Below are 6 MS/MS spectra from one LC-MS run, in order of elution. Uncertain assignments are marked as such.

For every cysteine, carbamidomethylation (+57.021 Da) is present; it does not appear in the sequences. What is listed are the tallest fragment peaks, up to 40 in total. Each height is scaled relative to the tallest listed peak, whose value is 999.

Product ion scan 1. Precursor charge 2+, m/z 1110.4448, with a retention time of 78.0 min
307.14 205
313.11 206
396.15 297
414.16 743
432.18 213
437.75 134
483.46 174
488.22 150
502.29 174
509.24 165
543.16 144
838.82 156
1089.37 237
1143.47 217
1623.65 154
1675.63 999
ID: DGSATIPFDQVNDDYCDCK (60%)
Fragment ions:
1675.63	y13
414.16	b5-H2O
1089.37	y8
432.18	b5
313.11	b4-H2O
307.14	y2
488.22	PFDQ internal

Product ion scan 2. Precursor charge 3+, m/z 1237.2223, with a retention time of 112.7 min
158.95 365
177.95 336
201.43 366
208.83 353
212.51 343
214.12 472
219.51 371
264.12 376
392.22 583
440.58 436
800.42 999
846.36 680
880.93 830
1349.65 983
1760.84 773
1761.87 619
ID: VNSFLTMESENYEGTMDPSQVPEHWPQEGEIK picked at isotope +1 (60%)
Fragment ions:
800.42	y7
1349.65	y11
880.93	y15++
1760.84	y15
214.12	b2

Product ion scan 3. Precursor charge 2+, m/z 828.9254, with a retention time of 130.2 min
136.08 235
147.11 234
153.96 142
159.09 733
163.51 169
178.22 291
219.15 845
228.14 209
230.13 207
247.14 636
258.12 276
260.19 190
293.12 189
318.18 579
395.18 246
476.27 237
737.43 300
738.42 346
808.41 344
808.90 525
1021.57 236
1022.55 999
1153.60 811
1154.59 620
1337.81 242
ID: FVAWMN(deam)GLSVYQIK (99%)
Share of listed intensity explained: 61%; Bond coverage: 7 of 13
Fragment ions:
1022.55	y9
219.15	a2
1153.60	y10
159.09	immonium W
247.14	b2
318.18	b3
737.43	y6
258.12	AW internal
136.08	immonium Y
147.11	y1
230.13	AW-CO internal
260.19	y2

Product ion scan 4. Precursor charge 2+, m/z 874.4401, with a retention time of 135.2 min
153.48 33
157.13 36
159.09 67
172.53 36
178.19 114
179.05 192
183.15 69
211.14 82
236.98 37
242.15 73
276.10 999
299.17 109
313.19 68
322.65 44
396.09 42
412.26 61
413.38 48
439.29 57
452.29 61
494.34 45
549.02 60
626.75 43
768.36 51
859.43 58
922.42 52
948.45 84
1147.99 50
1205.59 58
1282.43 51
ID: AIGAVPLIQGEYM(ox)IPC (85%); or AIGAVP(ox)LIQGEYMIPC (5%)
Share of listed intensity explained: 63%; Bond coverage: 5 of 15; Specificity: one end was not made by the enzyme
Fragment ions (top candidate):
276.10	y2
179.05	y1
299.17	IQG internal
211.14	PL internal
242.15	b3
183.15	PL-CO internal
313.19	b4
452.29	PLIQ internal
412.26	b5
157.13	a2

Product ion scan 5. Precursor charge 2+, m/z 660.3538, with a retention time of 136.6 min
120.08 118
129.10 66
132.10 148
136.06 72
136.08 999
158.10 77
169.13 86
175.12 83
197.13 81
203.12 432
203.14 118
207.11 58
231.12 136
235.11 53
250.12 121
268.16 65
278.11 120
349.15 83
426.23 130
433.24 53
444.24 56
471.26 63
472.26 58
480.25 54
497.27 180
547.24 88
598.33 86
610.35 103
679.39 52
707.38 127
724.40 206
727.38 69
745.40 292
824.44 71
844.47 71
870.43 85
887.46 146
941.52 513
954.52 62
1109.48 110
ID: MVPTINAINYAL (90%)
Share of listed intensity explained: 45%; Bond coverage: 6 of 11; Specificity: one end was not made by the enzyme
Fragment ions:
136.08	immonium Y
203.12	a2
497.27	PTINA internal
132.10	y1
231.12	b2
426.23	PTIN internal
203.14	y2
610.35	PTINAI internal
349.15	NYA internal
727.38	b7
954.52	b9
480.25	y4

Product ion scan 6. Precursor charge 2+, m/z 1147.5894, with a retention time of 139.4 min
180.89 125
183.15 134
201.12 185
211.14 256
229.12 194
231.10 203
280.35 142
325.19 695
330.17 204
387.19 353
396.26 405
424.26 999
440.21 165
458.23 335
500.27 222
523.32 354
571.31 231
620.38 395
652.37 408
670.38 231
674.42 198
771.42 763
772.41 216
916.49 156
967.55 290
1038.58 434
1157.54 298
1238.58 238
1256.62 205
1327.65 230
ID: LSDALAVEDDQVAPVPLNVVET (90%)
Share of listed intensity explained: 81%; Bond coverage: 9 of 21; Specificity: one end was not made by the enzyme
Fragment ions:
424.26	VPLN internal
771.42	y7
325.19	PLN internal
1038.58	y10
652.37	b7-H2O
620.38	PVPLNV internal
523.32	PLNVV internal
387.19	b4
1157.54	b11
967.55	y9
211.14	PL internal
1238.58	b12-H2O
670.38	b7
571.31	b6
1327.65	b13
500.27	b5
1256.62	b12
330.17	y3-H2O
231.10	y2-H2O
229.12	VE internal
201.12	b2
183.15	PL-CO internal

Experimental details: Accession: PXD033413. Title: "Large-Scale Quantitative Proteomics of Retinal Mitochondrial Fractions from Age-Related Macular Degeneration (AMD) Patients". Species: Homo sapiens. Recorded for this sample: material: retinal pigment epithelium, organelle-enriched fraction; clinical group: early AMD (Minnesota Grading System stage 2). The proteins underwent trypsin digestion. MS instrument: Orbitrap Fusion Lumos.